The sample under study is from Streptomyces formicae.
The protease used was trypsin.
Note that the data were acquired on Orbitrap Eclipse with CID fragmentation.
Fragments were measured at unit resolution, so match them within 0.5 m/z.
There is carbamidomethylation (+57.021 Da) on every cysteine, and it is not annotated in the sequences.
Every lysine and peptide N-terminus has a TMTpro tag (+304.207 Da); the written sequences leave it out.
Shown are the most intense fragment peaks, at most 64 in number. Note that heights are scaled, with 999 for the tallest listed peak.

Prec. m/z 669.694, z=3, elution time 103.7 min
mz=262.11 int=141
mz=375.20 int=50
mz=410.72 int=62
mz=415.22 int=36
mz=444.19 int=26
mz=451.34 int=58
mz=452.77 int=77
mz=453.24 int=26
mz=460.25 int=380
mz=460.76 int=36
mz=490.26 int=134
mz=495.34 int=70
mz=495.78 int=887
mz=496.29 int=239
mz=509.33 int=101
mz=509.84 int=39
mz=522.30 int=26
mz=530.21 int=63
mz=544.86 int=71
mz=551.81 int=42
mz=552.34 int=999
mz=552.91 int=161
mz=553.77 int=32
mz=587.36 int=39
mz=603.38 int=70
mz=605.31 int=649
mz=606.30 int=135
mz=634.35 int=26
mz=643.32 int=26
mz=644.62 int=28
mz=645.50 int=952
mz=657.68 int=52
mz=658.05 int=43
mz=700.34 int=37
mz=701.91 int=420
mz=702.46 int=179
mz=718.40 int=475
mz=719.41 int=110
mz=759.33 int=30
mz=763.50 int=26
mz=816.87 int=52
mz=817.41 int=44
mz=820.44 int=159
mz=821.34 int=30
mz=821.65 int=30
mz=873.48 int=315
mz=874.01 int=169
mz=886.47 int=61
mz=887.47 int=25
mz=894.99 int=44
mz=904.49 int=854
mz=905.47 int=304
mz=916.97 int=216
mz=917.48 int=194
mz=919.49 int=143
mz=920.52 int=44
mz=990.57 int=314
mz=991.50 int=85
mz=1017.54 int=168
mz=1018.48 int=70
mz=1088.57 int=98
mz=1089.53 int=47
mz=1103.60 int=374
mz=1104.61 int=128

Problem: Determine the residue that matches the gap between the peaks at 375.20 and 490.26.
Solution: Here the gap is 115.06, a match for aspartate (D) with its residue mass of 115.03.

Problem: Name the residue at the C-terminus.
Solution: R, arginine.

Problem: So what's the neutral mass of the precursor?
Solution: First m/z − 1.00728, then × 3: 2006.060 Da.

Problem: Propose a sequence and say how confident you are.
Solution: LSEEGVAIWLDDLSR - confident, 99%

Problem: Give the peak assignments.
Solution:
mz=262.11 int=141 [y2]
mz=375.20 int=50 [y3]
mz=410.72 int=62 [n/a]
mz=415.22 int=36 [n/a]
mz=444.19 int=26 [n/a]
mz=451.34 int=58 [n/a]
mz=452.77 int=77 [y7^2]
mz=453.24 int=26 [n/a]
mz=460.25 int=380 [b6^2]
mz=460.76 int=36 [n/a]
mz=490.26 int=134 [y4]
mz=495.34 int=70 [n/a]
mz=495.78 int=887 [b7^2]
mz=496.29 int=239 [n/a]
mz=509.33 int=101 [y8^2]
mz=509.84 int=39 [n/a]
mz=522.30 int=26 [n/a]
mz=530.21 int=63 [n/a]
mz=544.86 int=71 [y9^2]
mz=551.81 int=42 [n/a]
mz=552.34 int=999 [b8^2]
mz=552.91 int=161 [n/a]
mz=553.77 int=32 [n/a]
mz=587.36 int=39 [y5-18]
mz=603.38 int=70 [n/a]
mz=605.31 int=649 [y5]
mz=606.30 int=135 [y5 iso1]
mz=634.35 int=26 [b3]
mz=643.32 int=26 [n/a]
mz=644.62 int=28 [n/a]
mz=645.50 int=952 [b9^2]
mz=657.68 int=52 [n/a]
mz=658.05 int=43 [n/a]
mz=700.34 int=37 [y6-18]
mz=701.91 int=420 [b10^2]
mz=702.46 int=179 [n/a]
mz=718.40 int=475 [y6]
mz=719.41 int=110 [y6 iso1]
mz=759.33 int=30 [n/a]
mz=763.50 int=26 [b4]
mz=816.87 int=52 [n/a]
mz=817.41 int=44 [n/a]
mz=820.44 int=159 [b5]
mz=821.34 int=30 [b5 iso1]
mz=821.65 int=30 [n/a]
mz=873.48 int=315 [b13^2]
mz=874.01 int=169 [n/a]
mz=886.47 int=61 [y7-18]
mz=887.47 int=25 [n/a]
mz=894.99 int=44 [n/a]
mz=904.49 int=854 [y7]
mz=905.47 int=304 [y7 iso1]
mz=916.97 int=216 [b14^2]
mz=917.48 int=194 [n/a]
mz=919.49 int=143 [b6]
mz=920.52 int=44 [b6 iso1]
mz=990.57 int=314 [b7]
mz=991.50 int=85 [b7 iso1]
mz=1017.54 int=168 [y8]
mz=1018.48 int=70 [y8 iso1]
mz=1088.57 int=98 [y9]
mz=1089.53 int=47 [y9 iso1]
mz=1103.60 int=374 [b8]
mz=1104.61 int=128 [b8 iso1]

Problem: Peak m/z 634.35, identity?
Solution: It is b3 at m/z 634.35: the first 3 residues (LSE), charge 1+.

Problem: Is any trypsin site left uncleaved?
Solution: Zero.